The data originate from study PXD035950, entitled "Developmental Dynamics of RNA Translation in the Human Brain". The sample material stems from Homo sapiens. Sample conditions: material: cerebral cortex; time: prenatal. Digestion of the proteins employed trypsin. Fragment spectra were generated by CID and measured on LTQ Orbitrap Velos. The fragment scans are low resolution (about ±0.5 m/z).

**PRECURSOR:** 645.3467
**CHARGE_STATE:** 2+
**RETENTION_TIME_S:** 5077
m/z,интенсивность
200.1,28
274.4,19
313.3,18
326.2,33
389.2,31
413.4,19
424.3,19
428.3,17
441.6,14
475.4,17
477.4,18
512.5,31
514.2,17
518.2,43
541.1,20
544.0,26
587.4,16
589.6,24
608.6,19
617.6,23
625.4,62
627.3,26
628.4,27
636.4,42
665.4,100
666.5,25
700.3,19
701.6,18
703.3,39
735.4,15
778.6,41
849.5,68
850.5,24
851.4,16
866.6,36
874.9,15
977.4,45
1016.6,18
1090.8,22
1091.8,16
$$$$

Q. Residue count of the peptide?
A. Number of residues: 11.

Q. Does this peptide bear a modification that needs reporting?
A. No reportable modification.

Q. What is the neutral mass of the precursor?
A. Result 1288.679 Da; calc: (m/z − 1.00728) × 2.

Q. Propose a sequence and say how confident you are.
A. AQLQALFEDVR, 0.99

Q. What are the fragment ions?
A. 200.1 [b2] | 274.4 [y2] | 313.3 [b3] | 389.2 [y3] | 413.4 [a4] | 424.3 [b4-NH3] | 512.5 [b5] | 518.2 [y4] | 625.4 [b6] | 636.4 [precursor-H2O(2+)] | 665.4 [y5] | 666.5 [y5 13C] | 778.6 [y6] | 849.5 [y7] | 850.5 [y7 13C] | 977.4 [y8] | 1016.6 [b9] | 1090.8 [y9] | 1091.8 [y9 13C]

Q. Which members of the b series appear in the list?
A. b2, b3, b5, b6 and b9.